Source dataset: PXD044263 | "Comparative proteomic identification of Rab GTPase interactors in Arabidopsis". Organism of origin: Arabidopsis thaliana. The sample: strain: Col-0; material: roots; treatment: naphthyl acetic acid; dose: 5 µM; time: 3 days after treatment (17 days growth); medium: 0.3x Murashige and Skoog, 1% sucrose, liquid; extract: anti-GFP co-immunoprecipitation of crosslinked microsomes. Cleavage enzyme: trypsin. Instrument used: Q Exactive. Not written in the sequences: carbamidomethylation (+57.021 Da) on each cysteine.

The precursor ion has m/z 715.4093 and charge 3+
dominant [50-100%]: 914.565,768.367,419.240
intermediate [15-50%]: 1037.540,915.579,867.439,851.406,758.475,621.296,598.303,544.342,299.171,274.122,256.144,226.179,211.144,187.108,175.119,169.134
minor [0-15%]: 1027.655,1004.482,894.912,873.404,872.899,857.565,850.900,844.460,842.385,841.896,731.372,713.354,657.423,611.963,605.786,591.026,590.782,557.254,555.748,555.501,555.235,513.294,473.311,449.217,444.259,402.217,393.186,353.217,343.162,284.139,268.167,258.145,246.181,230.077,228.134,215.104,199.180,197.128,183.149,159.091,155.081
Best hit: ICPGIGFTSALIGVTLANIVK, probability 99%
Chemical formula: C98H166N24O27S
Precursor error: -0.7 ppm
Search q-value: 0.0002
Labelled peaks: 228.134 internal-GIG, 246.181 y2, 258.145 internal-GVT, 268.167 internal-PGI, 274.122 b2, 299.171 internal-LAN, 473.311 y4, 544.342 y5, 598.303 b6, 657.423 y6, 758.475 y7, 914.565 y9, 1004.482 b10, 1027.655 y10